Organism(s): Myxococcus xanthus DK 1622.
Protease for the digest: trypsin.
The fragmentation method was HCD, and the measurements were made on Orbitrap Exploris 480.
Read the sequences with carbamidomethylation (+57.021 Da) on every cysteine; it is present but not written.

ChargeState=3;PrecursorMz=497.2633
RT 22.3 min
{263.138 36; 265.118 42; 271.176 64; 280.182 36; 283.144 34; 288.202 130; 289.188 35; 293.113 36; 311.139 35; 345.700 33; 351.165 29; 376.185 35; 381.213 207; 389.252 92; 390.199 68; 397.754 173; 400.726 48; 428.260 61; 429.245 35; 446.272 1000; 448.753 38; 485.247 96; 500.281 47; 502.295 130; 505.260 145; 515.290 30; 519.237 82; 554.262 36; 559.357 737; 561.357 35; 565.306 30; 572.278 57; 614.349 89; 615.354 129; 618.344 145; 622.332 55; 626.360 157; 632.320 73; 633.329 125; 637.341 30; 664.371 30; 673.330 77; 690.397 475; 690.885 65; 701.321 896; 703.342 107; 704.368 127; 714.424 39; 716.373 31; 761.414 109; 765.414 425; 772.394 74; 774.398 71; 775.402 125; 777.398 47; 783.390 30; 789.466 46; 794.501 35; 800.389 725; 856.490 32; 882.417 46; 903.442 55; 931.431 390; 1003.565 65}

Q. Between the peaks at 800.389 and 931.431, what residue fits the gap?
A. Taking the difference yields 131.042, in agreement with methionine (M), residue mass 131.040.

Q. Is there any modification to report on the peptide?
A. Negative.

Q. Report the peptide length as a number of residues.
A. Peptide length = 13 residues.

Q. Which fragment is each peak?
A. 288.202 [y2 +LR], 389.252 [y3 +T], 446.272 [y4 +G], 559.357 [y5 +L], 280.182 [y5^2], 690.397 [y6 +M], 345.700 [y6^2], 789.466 [y7 +V], 485.247 [b4], 572.278 [b5 +S], 701.321 [b6 +E], 351.165 [b6^2], 800.389 [b7 +V], 931.431 [b8 +M], 271.176 [y2-NH3], 428.260 [y4-H2O], 429.245 [y4-NH3], 673.330 [a6], 772.394 [a7], 903.442 [a8]

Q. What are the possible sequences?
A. NRVDSEVMLGTLR [0.99]
Apparently also in the isolation window: VTKADVVAALEGGEK, charge 3, m/z 496.27; its peaks: 390.199 [y4], 519.237 [y5], 614.349 [b6], 774.398 [y8]